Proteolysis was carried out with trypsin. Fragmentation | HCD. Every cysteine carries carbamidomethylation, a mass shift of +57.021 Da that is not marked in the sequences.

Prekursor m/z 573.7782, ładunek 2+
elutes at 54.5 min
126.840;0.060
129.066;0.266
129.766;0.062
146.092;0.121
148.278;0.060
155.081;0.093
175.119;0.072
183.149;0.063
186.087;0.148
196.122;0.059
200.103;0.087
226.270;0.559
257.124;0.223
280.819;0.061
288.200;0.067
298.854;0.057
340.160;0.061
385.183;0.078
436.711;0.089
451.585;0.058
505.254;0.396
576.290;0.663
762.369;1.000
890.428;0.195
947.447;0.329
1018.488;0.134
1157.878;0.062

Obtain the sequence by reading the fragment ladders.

The neutral mass calculated from the precursor m/z 573.7782 and charge 2+ is 1145.542 Da.

The y series is read from the C-terminus and starts from water plus a proton (19.018):
y1 175.119: +156.101 = R
y2 288.200: +113.081 = L/I
y4 505.254: +217.054 = possibly C(+57.02) + G
y5 576.290: +71.036 = A
y6 762.369: +186.079 = W
y7 890.428: +128.059 = Q
y8 947.447: +57.019 = G
y9 1018.488: +71.041 = A
Step from the final y ion to the whole peptide (MH+): 128.06 = possibly Q, or A + G

b ions: N-terminus first, starting mass one proton (1.007):
b 129.066: +128.059 = possibly Q, or A + G
b 200.103: +71.037 = A
b 257.124: +57.021 = G
b 385.183: +128.059 = Q

Partial sequence: <gap 128.059>AGQWA<gap 217.054>LR. L = Leu or Ile.

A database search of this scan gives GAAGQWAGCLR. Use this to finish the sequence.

GA weighs 128.059, for the gap of 128.059.
GC(cam) weighs 217.052, for the gap of 217.054.
The whole peptide comes to 1145.540 Da, against 1145.542 measured.

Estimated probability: 0.99
Identified fragments: 762.369 -> y6, 576.290 -> y5, 505.254 -> y4, 947.447 -> y8, 129.066 -> b2, 257.124 -> b4, 890.428 -> y7, 186.087 -> int(GQ), 1018.488 -> y9, 200.103 -> b3, 385.183 -> b5, 175.119 -> y1, 288.200 -> y2